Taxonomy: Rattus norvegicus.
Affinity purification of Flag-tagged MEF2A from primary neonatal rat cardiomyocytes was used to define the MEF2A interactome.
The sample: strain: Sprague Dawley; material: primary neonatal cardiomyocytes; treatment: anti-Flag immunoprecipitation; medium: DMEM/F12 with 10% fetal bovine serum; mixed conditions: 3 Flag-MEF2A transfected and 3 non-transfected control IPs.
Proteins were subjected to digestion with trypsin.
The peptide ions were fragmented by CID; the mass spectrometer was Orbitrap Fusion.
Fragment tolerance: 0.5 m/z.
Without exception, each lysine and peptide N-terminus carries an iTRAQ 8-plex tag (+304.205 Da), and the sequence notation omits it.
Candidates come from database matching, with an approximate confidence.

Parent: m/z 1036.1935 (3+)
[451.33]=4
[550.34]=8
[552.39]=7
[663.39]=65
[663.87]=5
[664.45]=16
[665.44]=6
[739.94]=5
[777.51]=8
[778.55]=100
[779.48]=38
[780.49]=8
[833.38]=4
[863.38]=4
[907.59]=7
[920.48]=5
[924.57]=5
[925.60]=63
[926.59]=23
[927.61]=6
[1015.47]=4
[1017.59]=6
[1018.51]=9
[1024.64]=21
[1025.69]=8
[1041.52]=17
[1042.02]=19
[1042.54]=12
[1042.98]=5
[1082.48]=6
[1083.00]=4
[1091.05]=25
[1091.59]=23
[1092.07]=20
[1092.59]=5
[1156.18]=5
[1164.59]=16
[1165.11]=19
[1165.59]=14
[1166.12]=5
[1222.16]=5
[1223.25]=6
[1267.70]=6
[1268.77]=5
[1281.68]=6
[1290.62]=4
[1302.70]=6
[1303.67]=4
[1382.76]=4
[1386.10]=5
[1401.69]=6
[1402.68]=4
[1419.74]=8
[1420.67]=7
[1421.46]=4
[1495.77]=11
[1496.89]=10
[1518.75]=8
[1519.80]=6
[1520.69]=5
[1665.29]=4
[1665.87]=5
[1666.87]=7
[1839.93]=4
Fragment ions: y1 +K (451.33); y2 +T (552.39); y4 +PE (778.55); y5 +F (925.60); y6 +V (1024.64); y8 +NE (1267.70); y18 2+ (1222.16); b2 +NM (550.34); b3 +I (663.39); b8 (1281.68); b9 +T (1382.76); b12 2+ +IDD (863.38); b15 2+ +LNE (1041.52); b16 2+ or y16-H2O 2+ (1091.05); b17 2+ or y17-H2O 2+ (1164.59); b10 or y10 (1495.77); y4 isotope (779.48); y5 isotope (926.59); y6 isotope (1025.69)
First choice: NMIPFDQMTIDDLNEVFPETK picked at isotope +1
Certainty: very likely, 85%
Close rivals: another sequence or form, long shot, 15%
Modifications: only the fixed ones | Theoretical neutral mass: 3104.5660 Da | Matched intensity: 56% | Backbone bonds with an ion: 11 of 20 | Source protein: ATP synthase peripheral stalk subunit d, mitochondrial (Atp5pd, P31399) | Position in protein: 124-144 | Measured neutral mass: 3105.559 Da (M+1 peak) | Order not fixed by the main ion series: N1-M2, P4-M8, I10-D12, N14-E15, P18-E19